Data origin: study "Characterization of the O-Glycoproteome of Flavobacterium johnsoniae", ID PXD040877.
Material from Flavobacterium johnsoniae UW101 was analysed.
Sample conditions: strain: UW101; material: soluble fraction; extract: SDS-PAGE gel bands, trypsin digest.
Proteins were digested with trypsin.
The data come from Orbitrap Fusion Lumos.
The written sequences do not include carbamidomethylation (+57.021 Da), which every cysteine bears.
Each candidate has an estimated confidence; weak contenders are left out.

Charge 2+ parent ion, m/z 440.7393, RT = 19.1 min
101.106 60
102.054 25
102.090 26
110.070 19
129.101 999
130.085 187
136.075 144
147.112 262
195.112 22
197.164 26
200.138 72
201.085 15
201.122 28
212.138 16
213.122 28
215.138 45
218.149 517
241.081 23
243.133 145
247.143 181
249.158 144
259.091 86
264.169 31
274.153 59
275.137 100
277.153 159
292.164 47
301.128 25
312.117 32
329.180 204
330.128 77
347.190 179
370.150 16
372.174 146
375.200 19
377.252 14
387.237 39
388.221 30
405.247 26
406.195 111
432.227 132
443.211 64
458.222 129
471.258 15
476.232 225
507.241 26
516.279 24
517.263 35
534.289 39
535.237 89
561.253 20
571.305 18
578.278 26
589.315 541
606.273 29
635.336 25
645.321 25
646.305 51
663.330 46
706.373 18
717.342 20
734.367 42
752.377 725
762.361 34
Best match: KYLEEAK
Confidence in the match: 99%
Runners-up: n/a
Calculated mass: 879.4702 Da | Explained intensity: 92% | Cleavages seen: 6 of 6 | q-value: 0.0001 | Protein: N-acetylmuramoyl-L-alanine amidase (Fjoh_4585, A5FB32) | Location: 342-348 | Neutral mass: 879.464 Da | Order not fixed by the main ion series: none
Peak labels: 129.10 y1-H2O, 752.38 y6, 589.32 y5, 218.15 y2, 147.11 y1, 476.23 y4, 329.18 y3-H2O, 130.09 y1-NH3, 347.19 y3, 277.15 internal YL, 372.17 internal LEE, 243.13 internal LE, 249.16 internal YL-CO, 136.08 immonium Y, 432.23 parent-NH3(2+), 458.22 y4-H2O, 406.20 internal YLE, 275.14 b2-NH3, 535.24 internal YLEE, 259.09 internal EE, 330.13 internal EEA, 200.14 y2-H2O, 443.21 internal LEEA, 101.11 a1, 274.15 b2-H2O, 646.31 b5-NH3, 292.16 b2, 663.33 b5, 215.14 internal LE-CO, 734.37 b6, 534.29 b4, 387.24 b3-H2O, 517.26 b4-NH3, 312.12 internal EEA-H2O, 264.17 a2, 388.22 b3-NH3, 201.12 y2-NH3, 405.25 b3, 635.34 a5, 645.32 b5-H2O, 102.05 immonium E, 516.28 b4-H2O, 241.08 internal EE-H2O, 717.34 b6-NH3, 706.37 a6, 571.31 y5-H2O, 201.09 internal EA, 377.25 a3